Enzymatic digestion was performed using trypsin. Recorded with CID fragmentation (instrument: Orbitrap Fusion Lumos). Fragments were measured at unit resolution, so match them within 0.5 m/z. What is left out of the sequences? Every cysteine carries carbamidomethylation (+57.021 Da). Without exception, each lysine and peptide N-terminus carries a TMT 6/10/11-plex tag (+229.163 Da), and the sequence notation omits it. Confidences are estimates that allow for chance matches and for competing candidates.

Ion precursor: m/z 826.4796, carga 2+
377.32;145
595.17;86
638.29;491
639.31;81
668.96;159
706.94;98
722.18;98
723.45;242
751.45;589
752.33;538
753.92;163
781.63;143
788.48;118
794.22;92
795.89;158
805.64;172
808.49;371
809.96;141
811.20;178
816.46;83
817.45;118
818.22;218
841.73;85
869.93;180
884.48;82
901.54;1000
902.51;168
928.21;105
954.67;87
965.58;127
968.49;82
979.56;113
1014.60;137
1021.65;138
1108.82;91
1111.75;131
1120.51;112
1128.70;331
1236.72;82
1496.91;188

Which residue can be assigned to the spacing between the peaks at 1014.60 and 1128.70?
The residue matching the gap of 114.10 is asparagine (N), residue mass 114.04.

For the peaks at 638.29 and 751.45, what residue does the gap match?
The gap equals 113.16 and corresponds to leucine or isoleucine (L/I), which has a residue mass of 113.08.

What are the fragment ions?
901.54 y7, 1014.60 y8, 1128.70 y9, 377.32 b1, 638.29 b3, 751.45 b4, 1236.72 b8, 884.48 y7-NH3, 723.45 a4, 817.45 parent-H2O++, 639.31 b3 M+1, 902.51 y7 M+1

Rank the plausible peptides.
FFNIPFLQLQR
How sure: high

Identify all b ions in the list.
b1, b3, b4 and b8.

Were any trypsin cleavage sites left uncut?
Missed cleavages: none.

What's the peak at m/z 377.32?
The ion b1 gives the peak at m/z 377.32; it corresponds to the first residue (F), charge 1+.